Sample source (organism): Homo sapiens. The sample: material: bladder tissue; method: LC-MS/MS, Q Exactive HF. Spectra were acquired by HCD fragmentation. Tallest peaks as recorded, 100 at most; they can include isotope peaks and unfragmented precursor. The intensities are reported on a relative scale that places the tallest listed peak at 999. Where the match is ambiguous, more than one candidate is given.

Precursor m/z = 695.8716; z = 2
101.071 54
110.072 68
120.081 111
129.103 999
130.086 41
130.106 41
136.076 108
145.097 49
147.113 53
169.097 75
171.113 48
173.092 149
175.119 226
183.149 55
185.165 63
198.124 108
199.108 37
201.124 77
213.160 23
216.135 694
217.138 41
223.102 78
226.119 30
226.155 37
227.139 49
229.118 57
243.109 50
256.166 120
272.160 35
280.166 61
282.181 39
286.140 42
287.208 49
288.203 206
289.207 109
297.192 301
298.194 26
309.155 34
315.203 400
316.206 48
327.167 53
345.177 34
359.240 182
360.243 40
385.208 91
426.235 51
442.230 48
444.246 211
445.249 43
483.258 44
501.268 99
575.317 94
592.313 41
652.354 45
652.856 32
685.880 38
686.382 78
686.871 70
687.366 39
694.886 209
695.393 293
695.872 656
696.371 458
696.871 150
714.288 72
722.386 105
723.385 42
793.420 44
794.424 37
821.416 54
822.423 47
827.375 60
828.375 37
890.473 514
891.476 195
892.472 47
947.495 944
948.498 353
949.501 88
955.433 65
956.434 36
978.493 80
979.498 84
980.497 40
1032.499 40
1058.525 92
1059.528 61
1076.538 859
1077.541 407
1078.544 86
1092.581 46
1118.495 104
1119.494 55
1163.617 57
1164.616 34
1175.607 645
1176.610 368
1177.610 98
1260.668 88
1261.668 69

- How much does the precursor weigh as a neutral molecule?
  The calculation (m/z − 1.00728) × 2 returns 1389.729 Da.

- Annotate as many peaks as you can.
  175.119,y1
288.203,y2
359.240,y3
575.317,y5
722.386,y6
793.420,y7
890.473,y8
947.495,y9
1076.538,y10
1175.607,y11
652.354,y12²⁺
216.135,b2
315.203,b3
444.246,b4
501.268,b5
1032.499,b10
1058.525,y10-H2O
198.124,b2-H2O
199.108,b2-NH3
297.192,b3-H2O
426.235,b4-H2O
483.258,b5-H2O
287.208,a3
686.871,parent-H2O²⁺
695.872,parent²⁺
169.097,int. PA
201.124,int. VE-CO
226.119,int. GPA
229.118,int. VE
286.140,int. VEG
120.081,imm(F)
217.138,b2 isotope
298.194,b3-H2O isotope
316.206,b3 isotope
360.243,y3 isotope
445.249,b4 isotope
652.856,y12²⁺ isotope
696.371,parent²⁺ isotope
696.871,parent²⁺ 2nd isotope
723.385,y6 isotope
794.424,y7 isotope
891.476,y8 isotope
892.472,y8 2nd isotope
948.498,y9 isotope
949.501,y9 2nd isotope
1059.528,y10-H2O isotope
1077.541,y10 isotope
1078.544,y10 2nd isotope
1176.610,y11 isotope
1177.610,y11 2nd isotope

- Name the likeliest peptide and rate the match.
  SKVEGPAFTDAIR
Estimated probability: 0.99

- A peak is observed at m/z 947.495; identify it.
  The m/z 947.495 peak is y9, meaning the last 9 residues (GPAFTDAIR), charge 1+.

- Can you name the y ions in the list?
  y1, y2, y3, y5, y6, y7, y8, y9, y10, y11 and y12.

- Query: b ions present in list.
  b2, b3, b4, b5 and b10.

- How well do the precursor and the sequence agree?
  The error is +2.5 ppm, given a calculated m/z of 695.8699.